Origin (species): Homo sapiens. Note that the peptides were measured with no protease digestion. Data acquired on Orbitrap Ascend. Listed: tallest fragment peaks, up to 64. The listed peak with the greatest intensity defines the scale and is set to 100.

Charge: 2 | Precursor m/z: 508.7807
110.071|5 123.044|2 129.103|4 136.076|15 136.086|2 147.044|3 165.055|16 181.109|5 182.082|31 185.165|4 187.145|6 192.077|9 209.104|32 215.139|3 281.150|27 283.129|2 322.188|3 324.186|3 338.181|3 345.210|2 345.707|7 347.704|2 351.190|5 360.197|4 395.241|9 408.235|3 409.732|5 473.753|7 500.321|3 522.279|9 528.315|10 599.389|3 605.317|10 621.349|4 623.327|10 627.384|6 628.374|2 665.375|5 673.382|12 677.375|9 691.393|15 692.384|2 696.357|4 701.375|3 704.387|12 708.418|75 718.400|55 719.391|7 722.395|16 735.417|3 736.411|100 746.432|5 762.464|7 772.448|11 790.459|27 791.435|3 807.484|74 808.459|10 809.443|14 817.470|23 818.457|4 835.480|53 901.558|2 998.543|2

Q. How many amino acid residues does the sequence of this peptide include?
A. 9 residues in total.

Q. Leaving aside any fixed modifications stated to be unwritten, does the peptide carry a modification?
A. No, nothing to report.

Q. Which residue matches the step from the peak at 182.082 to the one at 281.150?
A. A gap of 99.068 fits valine (V), residue mass 99.068.

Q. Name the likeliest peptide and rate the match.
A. AHKANTLVY (99%)

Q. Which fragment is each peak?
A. imm. H at 110.071 | imm. Y at 136.076 | a2 at 181.109 | y1 at 182.082 | internal TL-CO at 187.145 | b2 at 209.104 | internal TL at 215.139 | y2 at 281.150 | b7-NH3^2 at 360.197 | b4 at 408.235 | b8-NH3^2 at 409.732 | b5 at 522.279 | b6-H2O at 605.317 | b6 at 623.327 | a7 at 708.418 | b7-H2O at 718.400 | b7-NH3 at 719.391 | b7 at 736.411 | y7-NH3 at 791.435 | a8 at 807.484 | y7 at 808.459 | b8-H2O at 817.470 | b8-NH3 at 818.457 | b8 at 835.480

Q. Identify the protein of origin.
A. Splicing factor 3B subunit 3 (SF3B3, Q15393), residues 160 to 168.

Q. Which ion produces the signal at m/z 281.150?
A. m/z 281.150 = y2; the last 2 residues (VY), charge 1+.

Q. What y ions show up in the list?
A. y1, y2 and y7.

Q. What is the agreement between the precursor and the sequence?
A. We calculate m/z 508.7798, so the error is +1.7 ppm.